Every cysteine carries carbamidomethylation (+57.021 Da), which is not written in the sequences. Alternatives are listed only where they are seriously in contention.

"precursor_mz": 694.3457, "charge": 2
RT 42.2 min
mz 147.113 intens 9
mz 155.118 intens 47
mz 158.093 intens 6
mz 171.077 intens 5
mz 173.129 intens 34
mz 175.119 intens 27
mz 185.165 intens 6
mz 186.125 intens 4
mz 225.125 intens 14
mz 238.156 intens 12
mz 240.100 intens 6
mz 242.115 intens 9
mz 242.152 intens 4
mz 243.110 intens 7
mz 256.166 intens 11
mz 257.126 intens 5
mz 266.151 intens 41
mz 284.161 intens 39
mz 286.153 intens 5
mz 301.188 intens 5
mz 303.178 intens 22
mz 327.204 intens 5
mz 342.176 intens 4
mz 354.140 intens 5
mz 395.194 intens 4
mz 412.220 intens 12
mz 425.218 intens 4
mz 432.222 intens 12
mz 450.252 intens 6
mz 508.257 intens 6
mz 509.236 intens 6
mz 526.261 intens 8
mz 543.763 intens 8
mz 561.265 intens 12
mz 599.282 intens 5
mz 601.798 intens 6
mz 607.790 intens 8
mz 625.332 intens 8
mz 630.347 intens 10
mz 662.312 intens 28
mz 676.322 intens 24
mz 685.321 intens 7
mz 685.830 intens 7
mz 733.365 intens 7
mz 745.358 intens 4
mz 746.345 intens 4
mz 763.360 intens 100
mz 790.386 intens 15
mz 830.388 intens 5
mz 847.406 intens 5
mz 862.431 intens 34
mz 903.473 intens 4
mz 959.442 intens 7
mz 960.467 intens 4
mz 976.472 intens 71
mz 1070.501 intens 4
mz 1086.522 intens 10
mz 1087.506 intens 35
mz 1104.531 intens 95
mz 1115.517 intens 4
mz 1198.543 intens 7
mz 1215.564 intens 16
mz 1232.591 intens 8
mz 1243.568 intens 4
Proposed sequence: (+42.01)-LQQNVTTEEQR
Confidence: favoured
Close rivals: none found
Measured neutral mass: 1386.677 Da
Explained peaks:
763.36 → y6
1104.53 → y9
976.47 → y8
266.15 → b2-H2O
284.16 → b2
1087.51 → y9-NH3
862.43 → y7
662.31 → y5
175.12 → y1
303.18 → y2
1215.56 → y10-NH3
561.27 → y4
432.22 → y3
412.22 → b3
256.17 → a2
1086.52 → y9-H2O
526.26 → b4
625.33 → b5
1232.59 → y10
607.79 → y10-H2O 2+
543.76 → y9-H2O 2+
243.11 → internal QN
685.83 → parent-NH3 2+
959.44 → y8-NH3
509.24 → b4-NH3
158.09 → y1-NH3
508.26 → b4-H2O
257.13 → internal QQ
286.15 → y2-NH3
342.18 → internal QNV
395.19 → b3-NH3

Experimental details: The material is from Bombyx mori. Sample details: material: whole animal; time: pupa, day 3 post-pupation; stage: pupa. Proteins were cut into peptides with trypsin. Spectra were acquired by HCD fragmentation; the instrument was Orbitrap Exploris 480.